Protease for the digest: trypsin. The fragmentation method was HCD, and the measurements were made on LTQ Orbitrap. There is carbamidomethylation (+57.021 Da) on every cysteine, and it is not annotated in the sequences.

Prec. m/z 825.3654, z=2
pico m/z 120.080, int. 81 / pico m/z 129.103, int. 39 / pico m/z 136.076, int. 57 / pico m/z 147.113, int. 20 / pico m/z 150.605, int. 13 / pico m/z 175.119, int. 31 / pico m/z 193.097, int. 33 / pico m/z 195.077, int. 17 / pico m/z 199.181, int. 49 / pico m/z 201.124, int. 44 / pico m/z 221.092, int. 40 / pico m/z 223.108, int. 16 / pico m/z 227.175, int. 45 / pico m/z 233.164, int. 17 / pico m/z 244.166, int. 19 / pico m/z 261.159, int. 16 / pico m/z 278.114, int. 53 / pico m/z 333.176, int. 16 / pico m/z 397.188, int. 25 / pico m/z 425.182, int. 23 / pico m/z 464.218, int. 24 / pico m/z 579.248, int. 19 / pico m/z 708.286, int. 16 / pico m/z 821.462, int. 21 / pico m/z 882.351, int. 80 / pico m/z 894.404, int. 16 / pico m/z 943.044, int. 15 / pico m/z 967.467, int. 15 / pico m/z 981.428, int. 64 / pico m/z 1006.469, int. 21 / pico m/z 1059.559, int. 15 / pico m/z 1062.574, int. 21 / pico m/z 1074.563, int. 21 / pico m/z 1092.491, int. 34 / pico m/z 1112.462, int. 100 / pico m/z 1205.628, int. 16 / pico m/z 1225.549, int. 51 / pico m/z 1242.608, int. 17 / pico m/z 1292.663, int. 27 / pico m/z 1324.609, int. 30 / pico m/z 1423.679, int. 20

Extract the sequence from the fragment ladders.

The precursor has m/z 825.3654 and charge 2+, which gives a neutral mass of 1648.716 Da.

y series, C-terminal residue first, counted from water plus a proton (19.018):
y1 147.113: +128.095 = K
y 333.176: +186.063 = maybe W, or A + D, or E + G; order not shown
y 464.218: +131.042 = M
y 579.248: +115.030 = D
y 708.286: +129.038 = E
y 882.351: +174.065 = a mass that would fit S + S
y 981.428: +99.077 = V
y 1112.462: +131.034 = M
y 1225.549: +113.087 = L/I
Mass difference, last y ion to MH+: 424.17 = a gap (residues unknown)

Series: b; read from: N-terminus; start: a proton (1.007):
b2 221.092: +220.085 = maybe G + Y; order not shown
b3 278.114: +57.022 = G
b4 425.182: +147.068 = F

These singly charged ions give only part of the sequence: {220.085}GFLMV{174.065}EDM{186.063}K. L is written for L/I.

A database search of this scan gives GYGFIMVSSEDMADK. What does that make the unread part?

Gap 220.085 -> GY (220.085)
Gap 174.065 -> SS (174.064)
Gap 186.063 -> AD (186.064)
Whole peptide: calculated 1648.711 Da, measured 1648.716.

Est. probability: 0.99
Assigned peaks: y1 147.113, y3 333.176, y4 464.218, y5 579.248, y6 708.286, y8 882.351, y9 981.428, y10 1112.462, y11 1225.549, b2 221.092, b3 278.114, b4 425.182, y1-H2O 129.103, a2 193.097, a4 397.188, internal-FI-CO 233.164, internal-FI 261.159, imm. F 120.080, imm. Y 136.076